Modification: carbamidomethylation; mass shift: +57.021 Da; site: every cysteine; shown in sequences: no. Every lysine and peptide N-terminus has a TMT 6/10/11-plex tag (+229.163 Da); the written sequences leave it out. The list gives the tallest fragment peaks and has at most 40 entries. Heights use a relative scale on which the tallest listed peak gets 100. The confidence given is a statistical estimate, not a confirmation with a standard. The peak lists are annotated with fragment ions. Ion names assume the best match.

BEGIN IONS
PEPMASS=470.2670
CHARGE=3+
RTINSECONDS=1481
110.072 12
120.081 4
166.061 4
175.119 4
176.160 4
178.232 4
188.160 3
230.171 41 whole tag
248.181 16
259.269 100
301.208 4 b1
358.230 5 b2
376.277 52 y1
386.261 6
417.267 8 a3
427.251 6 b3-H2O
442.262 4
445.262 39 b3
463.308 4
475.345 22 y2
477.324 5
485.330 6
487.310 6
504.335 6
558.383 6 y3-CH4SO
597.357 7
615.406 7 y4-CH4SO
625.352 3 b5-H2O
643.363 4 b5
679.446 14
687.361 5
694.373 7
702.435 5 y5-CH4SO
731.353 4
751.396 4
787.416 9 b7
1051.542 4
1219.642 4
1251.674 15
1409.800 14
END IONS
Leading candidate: AGSPTSGM[Oxidation]VK (confident)
Modified residues: oxidation on M8 | Calculated monoisotopic mass: 1407.7797 Da | Precursor mass error: -0.4 ppm | Explained intensity: 45% | Bonds covered: 7 of 9 | Taxon: Bacillus subtilis | Neutral mass: 1407.779 Da

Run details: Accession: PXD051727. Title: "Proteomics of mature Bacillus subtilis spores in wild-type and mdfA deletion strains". Species sampled: Bacillus subtilis PY79. Recorded for this sample: strain: PY79; material: mature spores; extract: high pH reversed-phase peptide fraction; fraction: 5. Protein digestion was performed with trypsin. Instrument for these spectra: Orbitrap Fusion.